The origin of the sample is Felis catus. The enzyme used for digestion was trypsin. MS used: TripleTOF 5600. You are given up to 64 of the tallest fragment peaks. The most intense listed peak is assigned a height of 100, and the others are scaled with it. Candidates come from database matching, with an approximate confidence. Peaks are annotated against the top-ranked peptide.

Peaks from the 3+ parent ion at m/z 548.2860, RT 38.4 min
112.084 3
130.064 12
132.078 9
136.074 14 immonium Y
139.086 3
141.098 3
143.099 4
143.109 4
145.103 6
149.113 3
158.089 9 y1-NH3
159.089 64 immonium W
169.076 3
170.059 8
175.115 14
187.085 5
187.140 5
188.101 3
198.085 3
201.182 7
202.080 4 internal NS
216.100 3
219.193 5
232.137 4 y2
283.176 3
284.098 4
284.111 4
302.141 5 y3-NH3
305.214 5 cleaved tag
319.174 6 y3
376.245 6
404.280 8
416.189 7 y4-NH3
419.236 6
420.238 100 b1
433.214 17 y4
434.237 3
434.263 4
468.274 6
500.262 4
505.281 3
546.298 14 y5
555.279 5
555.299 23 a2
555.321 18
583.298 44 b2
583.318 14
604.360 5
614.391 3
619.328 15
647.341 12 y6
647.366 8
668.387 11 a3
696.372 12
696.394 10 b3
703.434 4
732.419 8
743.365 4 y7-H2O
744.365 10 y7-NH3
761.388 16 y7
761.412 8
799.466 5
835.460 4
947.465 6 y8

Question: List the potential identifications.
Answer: [+304.2054]-DYIWNTLNSGR, 99%

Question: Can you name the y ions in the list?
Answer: y2, y3, y4, y5, y6, y7 and y8.

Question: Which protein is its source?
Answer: Citrate synthase (CS, A0ABI7ZYG6), residues 344 to 354.